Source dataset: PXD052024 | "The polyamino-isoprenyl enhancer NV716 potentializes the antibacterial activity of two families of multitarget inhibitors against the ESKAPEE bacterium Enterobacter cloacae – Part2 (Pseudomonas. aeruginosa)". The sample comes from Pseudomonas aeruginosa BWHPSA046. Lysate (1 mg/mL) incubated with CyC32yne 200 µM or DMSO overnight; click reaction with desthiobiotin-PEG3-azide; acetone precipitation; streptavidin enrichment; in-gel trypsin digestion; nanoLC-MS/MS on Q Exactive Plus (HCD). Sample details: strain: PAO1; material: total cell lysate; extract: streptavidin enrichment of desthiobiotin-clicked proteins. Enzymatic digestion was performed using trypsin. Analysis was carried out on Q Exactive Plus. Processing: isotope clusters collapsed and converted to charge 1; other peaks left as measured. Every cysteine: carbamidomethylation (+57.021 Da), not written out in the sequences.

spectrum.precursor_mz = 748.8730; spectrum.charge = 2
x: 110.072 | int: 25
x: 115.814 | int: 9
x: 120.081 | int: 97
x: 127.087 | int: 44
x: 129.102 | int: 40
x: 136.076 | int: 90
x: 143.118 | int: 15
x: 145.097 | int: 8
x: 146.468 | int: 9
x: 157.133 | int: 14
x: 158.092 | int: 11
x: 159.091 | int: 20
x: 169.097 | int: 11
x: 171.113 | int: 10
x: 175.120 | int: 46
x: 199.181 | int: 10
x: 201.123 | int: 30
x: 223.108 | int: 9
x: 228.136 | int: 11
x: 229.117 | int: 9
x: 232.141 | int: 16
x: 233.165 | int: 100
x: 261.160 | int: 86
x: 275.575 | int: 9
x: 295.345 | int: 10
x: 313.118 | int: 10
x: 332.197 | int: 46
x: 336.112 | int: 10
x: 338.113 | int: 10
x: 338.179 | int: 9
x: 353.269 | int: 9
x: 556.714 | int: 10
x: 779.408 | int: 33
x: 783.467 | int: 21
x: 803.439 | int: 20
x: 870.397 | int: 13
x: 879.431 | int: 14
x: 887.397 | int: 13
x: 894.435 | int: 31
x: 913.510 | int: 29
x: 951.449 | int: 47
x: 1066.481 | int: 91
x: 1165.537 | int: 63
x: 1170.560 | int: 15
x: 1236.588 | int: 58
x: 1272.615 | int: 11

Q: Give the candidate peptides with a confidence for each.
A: FLAVDGDTFIENR - near certain

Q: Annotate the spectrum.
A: y1 175.12 | y6 779.41 | y7 894.44 | y8 951.45 | y9 1066.48 | y10 1165.54 | y11 1236.59 | b2 261.16 | b3 332.20 | y1-NH3 158.09 | a2 233.17 | internal AV-CO 143.12 | internal AV 171.11 | immonium F 120.08